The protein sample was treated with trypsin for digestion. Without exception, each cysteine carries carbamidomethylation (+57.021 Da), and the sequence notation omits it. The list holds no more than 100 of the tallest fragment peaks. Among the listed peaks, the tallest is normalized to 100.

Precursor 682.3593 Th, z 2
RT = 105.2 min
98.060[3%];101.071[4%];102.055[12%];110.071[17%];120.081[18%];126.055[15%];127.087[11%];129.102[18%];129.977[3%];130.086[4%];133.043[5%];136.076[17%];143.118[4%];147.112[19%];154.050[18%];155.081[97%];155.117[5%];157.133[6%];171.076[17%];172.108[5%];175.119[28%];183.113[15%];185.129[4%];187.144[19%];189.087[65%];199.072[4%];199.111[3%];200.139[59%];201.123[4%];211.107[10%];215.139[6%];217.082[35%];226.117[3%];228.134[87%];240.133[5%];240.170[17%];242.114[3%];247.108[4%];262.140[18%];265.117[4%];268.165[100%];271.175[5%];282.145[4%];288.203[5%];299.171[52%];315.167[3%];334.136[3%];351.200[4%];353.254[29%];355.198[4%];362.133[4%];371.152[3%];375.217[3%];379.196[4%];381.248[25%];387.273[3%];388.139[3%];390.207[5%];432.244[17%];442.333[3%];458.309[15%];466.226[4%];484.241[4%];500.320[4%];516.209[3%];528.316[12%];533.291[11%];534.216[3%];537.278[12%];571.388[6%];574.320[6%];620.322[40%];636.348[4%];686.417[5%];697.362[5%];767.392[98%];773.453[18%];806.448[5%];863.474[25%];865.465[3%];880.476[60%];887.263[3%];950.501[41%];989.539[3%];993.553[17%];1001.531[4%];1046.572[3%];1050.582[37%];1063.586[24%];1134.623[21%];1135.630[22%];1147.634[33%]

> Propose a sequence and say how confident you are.
- SEPGLLFSTGLDK (confidence 0.99)

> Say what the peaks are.
immonium E at 102.055, immonium F at 120.081, y1-H2O at 129.102, y1-NH3 at 130.086, y1 at 147.112, a2 at 189.087, b2-H2O at 199.072, b2 at 217.082, y2 at 262.140, internal PGL at 268.165, b4 at 371.152, internal PGLL at 381.248, y4 at 432.244, b5-H2O at 466.226, b5 at 484.241, internal PGLLF at 528.316, y5 at 533.291, y11++ at 574.320, y6 at 620.322, y7 at 767.392, y8 at 880.476, y9 at 993.553, y10 at 1050.582, y11 at 1147.634
Likely co-fragmented peptide: NLALSGGLVFSQR (2+), giving y1 at 175.119, b2 at 228.134, b3 at 299.171, y3 at 390.207, y4 at 537.278, y5 at 636.348, y7 at 806.448, y8 at 863.474, y9 at 950.501, y10 at 1063.586, y11 at 1134.623